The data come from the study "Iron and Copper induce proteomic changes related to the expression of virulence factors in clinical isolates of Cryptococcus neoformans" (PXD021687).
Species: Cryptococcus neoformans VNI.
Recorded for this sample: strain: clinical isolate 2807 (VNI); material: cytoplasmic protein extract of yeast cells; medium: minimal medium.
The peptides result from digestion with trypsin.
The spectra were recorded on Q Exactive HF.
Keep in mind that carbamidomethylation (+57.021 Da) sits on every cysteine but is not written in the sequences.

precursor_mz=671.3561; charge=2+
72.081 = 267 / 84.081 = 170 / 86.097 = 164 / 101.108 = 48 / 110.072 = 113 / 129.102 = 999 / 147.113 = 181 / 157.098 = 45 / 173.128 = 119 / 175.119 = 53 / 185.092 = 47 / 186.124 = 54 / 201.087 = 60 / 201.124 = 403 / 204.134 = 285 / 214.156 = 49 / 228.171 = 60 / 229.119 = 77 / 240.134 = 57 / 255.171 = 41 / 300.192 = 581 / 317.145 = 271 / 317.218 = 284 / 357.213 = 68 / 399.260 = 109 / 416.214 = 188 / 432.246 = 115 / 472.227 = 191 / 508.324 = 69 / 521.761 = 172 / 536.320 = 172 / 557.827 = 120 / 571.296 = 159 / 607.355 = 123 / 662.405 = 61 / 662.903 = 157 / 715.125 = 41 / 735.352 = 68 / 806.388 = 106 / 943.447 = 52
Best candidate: SLVVHASTDDLGK, probability 99%
Chemical formula: C57H96N16O21
Intensity explained: 79%
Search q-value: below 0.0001
Protein: Superoxide dismutase [Cu-Zn] (SOD1, J9VLJ9)
Position in protein: 117-129
Species: Cryptococcus neoformans
Peaks accounted for:
72.081,immonium V
84.081,immonium K-NH3
86.097,immonium L/I
101.108,immonium K
110.072,immonium H
129.102,y1-H2O
147.113,y1
173.128,a2
186.124,y2-H2O
201.124,b2
204.134,y2
229.119,internal DL
300.192,b3
317.218,y3
399.260,b4
432.246,y4
472.227,y9(2+)
508.324,a5
521.761,y10(2+)
536.320,b5
571.296,y11(2+)
607.355,b6
735.352,y7
806.388,y8
943.447,y9